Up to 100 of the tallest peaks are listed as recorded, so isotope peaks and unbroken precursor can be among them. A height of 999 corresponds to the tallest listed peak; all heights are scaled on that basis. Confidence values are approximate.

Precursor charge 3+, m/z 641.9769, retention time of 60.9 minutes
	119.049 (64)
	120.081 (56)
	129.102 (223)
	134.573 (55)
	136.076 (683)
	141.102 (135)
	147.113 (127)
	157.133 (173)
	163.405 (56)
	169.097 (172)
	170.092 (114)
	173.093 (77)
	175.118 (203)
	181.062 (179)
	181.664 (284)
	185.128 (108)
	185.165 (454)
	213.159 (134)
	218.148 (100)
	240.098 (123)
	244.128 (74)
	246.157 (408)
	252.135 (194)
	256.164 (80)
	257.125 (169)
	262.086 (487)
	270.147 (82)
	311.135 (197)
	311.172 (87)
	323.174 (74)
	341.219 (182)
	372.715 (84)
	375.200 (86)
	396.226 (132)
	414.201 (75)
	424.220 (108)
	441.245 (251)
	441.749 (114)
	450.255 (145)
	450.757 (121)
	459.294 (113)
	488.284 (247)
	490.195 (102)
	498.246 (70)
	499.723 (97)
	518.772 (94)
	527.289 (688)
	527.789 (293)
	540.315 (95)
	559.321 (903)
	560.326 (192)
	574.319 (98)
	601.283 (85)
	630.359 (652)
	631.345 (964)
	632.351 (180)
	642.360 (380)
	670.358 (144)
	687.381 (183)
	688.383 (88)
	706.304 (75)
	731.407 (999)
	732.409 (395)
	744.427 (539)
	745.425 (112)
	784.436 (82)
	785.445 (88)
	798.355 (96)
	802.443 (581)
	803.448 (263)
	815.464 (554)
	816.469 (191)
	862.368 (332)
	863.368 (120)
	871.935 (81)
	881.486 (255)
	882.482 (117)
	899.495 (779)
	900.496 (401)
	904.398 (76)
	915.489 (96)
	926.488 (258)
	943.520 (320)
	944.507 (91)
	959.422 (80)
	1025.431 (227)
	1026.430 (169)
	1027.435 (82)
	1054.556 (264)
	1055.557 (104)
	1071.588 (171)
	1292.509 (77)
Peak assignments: [(175.118, "y1"), (246.157, "y2"), (375.200, "y3"), (488.284, "y4"), (559.321, "y5"), (630.359, "y6"), (731.407, "y7"), (802.443, "y8"), (899.495, "y9"), (450.255, "y9^2"), (262.086, "b2"), (490.195, "b4"), (862.368, "b7"), (1025.431, "b8"), (784.436, "y8-18"), (881.486, "y9-18"), (441.245, "y9-18^2"), (311.172, "b3-64"), (141.102, "PA-28 internal"), (157.133, "AI-28 internal"), (169.097, "PA internal"), (173.093, "AT internal"), (185.128, "AI internal"), (244.128, "DK internal"), (252.135, "PAT-18 internal"), (256.164, "AAI internal"), (270.147, "PAT internal"), (136.076, "Y immonium"), (441.749, "y9-18^2 isotope"), (450.757, "y9^2 isotope"), (560.326, "y5 isotope"), (732.409, "y7 isotope"), (803.448, "y8 isotope"), (863.368, "b7 isotope"), (882.482, "y9-18 isotope"), (900.496, "y9 isotope"), (1026.430, "b8 isotope"), (1027.435, "b8 2nd isotope")]
Candidate sequences:
#1 NM[Oxidation]IDKDEYPATAAIEAR | confident
Calculated mass: 1922.9044 Da
Cleavages seen: 12 of 16
Source protein: Glutamate decarboxylase (gadB, I6YG46)
Protein positions: 82-98
Taxon: Mycobacterium tuberculosis
Probable co-eluting peptide: LVQQAIGDQLAK (2+), giving y1 147.113, b2 213.159, y2 218.148, b3 341.219, y4 459.294, b5 540.315, y5 574.319, y6 631.345, y7 744.427, y8 815.464, y9 943.520, y10 1071.588

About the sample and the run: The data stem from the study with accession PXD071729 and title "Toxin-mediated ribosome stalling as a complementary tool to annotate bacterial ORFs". Sample organism: Mycobacterium tuberculosis H37Rv. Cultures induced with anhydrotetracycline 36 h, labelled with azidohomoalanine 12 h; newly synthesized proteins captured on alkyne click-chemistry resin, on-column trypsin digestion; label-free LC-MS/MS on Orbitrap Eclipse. Proteins were cut into peptides with trypsin. The mass spectrometer was Orbitrap Eclipse.